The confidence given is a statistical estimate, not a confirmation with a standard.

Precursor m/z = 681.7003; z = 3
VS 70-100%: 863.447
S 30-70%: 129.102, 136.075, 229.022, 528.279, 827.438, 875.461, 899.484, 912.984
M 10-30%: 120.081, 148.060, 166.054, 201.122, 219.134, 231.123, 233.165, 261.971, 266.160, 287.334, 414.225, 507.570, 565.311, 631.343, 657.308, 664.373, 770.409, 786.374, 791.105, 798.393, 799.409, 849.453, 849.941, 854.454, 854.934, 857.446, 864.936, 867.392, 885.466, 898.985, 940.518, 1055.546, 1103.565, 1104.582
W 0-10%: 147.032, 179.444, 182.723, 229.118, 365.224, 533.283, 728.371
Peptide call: KHVEAVYIDIADRSQVLS 99%
Modified residues: none | Error: -0.3 ppm | Bonds covered: 12 of 17 | Protein match: Phosphatidylinositol transfer protein alpha isoform (PITPNA, Q00169) | Position in protein: 134-151 | Observed mass: 2042.079 Da
Explained peaks:
- y2 +LS, 219.13
- y5 +SQV, 533.28
- y8 +ADR, 875.46
- y10 +DI, 1103.57
- b2 +KH, 266.16
- b3 +V, 365.22
- b5 +EA, 565.31
- b6 +V, 664.37
- b7 +Y, 827.44
- b7(2+), 414.23
- b8 +I, 940.52
- b9 +D, 1055.55
- b9(2+), 528.28
- b14(2+), 799.41
- b15(2+) +Q, 863.45
- b16(2+) +V, 912.98
- y2-H2O, 201.12
- y8-H2O, 857.45
- b15-H2O(2+), 854.45
- b15-NH3(2+), 854.93
- int(VE), 229.12
- immonium Y, 136.08

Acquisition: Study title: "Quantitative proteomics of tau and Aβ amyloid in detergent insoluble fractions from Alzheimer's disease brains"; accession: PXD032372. The sample was sourced from Homo sapiens. Sample details: material: frontal cortex; clinical group: Alzheimer's disease. The proteins had been digested by Lys-N. Acquisition: HCD on Orbitrap Eclipse.